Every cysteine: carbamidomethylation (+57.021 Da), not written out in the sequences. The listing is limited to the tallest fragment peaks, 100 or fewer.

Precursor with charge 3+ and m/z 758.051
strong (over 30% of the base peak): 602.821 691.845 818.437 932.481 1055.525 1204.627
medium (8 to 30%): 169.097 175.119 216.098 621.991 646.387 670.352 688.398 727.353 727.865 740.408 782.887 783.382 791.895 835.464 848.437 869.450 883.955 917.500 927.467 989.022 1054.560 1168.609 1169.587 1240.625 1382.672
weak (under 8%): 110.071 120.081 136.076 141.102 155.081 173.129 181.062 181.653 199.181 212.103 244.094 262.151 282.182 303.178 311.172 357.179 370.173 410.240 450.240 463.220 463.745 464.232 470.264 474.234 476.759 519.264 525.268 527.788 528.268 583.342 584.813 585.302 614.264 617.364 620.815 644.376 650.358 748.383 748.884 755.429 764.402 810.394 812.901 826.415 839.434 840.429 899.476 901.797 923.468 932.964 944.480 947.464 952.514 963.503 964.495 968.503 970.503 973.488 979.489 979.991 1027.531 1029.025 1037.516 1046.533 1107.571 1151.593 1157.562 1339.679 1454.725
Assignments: 175.12 [y1], 303.18 [y3], 644.38 [y6], 963.50 [y9], 1157.56 [y11], 1382.67 [y14], 691.85 [y14^2+], 748.38 [y15^2+], 812.90 [y16^2+], 869.45 [y17^2+], 979.49 [y19^2+], 1029.03 [y20^2+], 216.10 [b2], 970.50 [b9-NH3], 110.07 [imm H], 120.08 [imm F], 136.08 [imm Y], 748.88 [y15^2+ isotope], 979.99 [y19^2+ isotope]
Suggested sequence: SQVGYLELPGAGHGFDLLDGAR, firm, 99%
Chemical formula: C101H154N28O32; Intensity explained: 17%; Source protein: Esterase LipC (lipC, P96402); Position in protein: 355-376; Taxon: Mycobacterium tuberculosis; Residues whose order the peaks leave open: S1-Q2, G4-Y5, P9-A11, G12-H13, G14-D16, L17-D19, G20-A21
Probably mixed in: GATVLAHNYQLPAIQDVADHVGDSLALSR (4+, m/z 758.65): 262.15 [y2], 646.39 [y6], 650.36 [b7], 764.40 [b8], 818.44 [y8], 917.50 [y9], 927.47 [b9], 1054.56 [y10], 1055.53 [b10], 1168.61 [b11], 1169.59 [y11], 1240.63 [y12], 1454.73 [y14]

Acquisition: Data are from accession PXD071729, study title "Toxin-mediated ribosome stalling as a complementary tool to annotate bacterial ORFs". The sample was taken from Mycobacterium tuberculosis H37Rv. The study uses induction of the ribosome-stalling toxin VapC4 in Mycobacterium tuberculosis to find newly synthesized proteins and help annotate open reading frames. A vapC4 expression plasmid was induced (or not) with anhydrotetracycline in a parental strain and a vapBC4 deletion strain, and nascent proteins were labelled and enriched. Enzyme: trypsin. The instrument was Orbitrap Eclipse.